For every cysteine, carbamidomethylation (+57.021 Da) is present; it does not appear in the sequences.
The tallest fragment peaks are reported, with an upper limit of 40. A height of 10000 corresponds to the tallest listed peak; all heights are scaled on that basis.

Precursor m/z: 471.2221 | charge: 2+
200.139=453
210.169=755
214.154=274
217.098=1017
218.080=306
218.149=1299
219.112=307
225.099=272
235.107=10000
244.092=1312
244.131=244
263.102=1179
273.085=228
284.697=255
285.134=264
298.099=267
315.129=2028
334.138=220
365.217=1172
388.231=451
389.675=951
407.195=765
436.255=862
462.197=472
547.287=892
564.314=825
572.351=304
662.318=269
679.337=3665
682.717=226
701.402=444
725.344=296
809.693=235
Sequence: DFDQAFAK
Reliability: confident, 99%
Modifications: none | Formula: C43H60N10O14 | Monoisotopic mass: 940.4290 Da | Precursor error: +0.6 ppm | Bond coverage: 5 of 7 | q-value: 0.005 | From protein: Glutamyl-tRNA(Gln) amidotransferase subunit A (gatA, B1XJG8) | Order not shown by the fragments: D1-F2, A7-K8
Peak labels:
mz,ion
235.107,a2
679.337,y6
315.129,int DQA
244.092,int DQ
218.149,y2
263.102,b2
365.217,y3
547.287,y5-NH3
436.255,y4
564.314,y5
462.197,int FDQA
200.139,y2-H2O
219.112,int AF
662.318,y6-NH3

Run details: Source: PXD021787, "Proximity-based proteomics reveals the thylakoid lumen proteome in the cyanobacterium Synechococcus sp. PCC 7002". Species in the dataset: Synechococcus sp. and Picosynechococcus sp. PCC 7002. Sample details: strain: PCC 7002; material: cells; medium: A+ medium, 37 °C, continuous light; treatment: biotin-phenol 2.5 mM 30 min then H2O2 10 mM 1 min (APEX2 labelling); extract: streptavidin enrichment of biotinylated proteins, on-bead trypsin digest. The peptides result from digestion with trypsin. Note that the instrument was Q Exactive HF-X. These are deconvoluted peaks, so an ion of higher charge, the precursor included, can appear at its 1+ m/z.